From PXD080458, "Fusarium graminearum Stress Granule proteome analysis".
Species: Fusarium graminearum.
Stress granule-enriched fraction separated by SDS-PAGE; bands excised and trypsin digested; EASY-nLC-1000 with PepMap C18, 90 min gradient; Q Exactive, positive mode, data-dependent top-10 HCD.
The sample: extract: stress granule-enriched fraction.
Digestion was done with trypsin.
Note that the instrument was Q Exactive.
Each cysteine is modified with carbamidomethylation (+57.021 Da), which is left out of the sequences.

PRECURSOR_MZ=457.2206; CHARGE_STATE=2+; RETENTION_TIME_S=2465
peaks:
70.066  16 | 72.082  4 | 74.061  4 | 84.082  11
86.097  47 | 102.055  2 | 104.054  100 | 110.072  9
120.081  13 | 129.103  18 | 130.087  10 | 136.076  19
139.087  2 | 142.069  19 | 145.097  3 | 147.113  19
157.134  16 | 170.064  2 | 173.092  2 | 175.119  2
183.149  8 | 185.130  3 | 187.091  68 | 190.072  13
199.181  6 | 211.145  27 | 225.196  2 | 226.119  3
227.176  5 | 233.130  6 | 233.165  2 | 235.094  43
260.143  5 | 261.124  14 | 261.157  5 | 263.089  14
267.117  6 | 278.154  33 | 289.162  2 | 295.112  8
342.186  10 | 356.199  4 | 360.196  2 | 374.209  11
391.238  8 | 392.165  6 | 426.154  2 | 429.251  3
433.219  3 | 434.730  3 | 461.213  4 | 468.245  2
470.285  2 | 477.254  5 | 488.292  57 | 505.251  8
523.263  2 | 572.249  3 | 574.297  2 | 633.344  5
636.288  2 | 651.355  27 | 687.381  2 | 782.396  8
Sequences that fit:
1) MMYPLMK (confidence 99%)
Modified residues: none | Elemental formula: C41H68N8O9S3
Ion assignments: 70.066 = P immonium, 84.082 = K-NH3 immonium, 86.097 = L/I immonium, 104.054 = M immonium, 129.103 = y1-H2O, 130.087 = y1-NH3, 136.076 = Y immonium, 147.113 = y1, 183.149 = internal-PL-CO, 211.145 = internal-PL, 235.094 = a2, 260.143 = y2-H2O, 261.124 = y2-NH3, 263.089 = b2, 267.117 = internal-MY-CO, 278.154 = y2, 295.112 = internal-MY, 342.186 = internal-PLM, 374.209 = y3-NH3, 391.238 = y3, 392.165 = internal-MYP, 426.154 = b3, 488.292 = y4, 505.251 = internal-MYPL, 636.288 = b5, 651.355 = y5, 782.396 = y6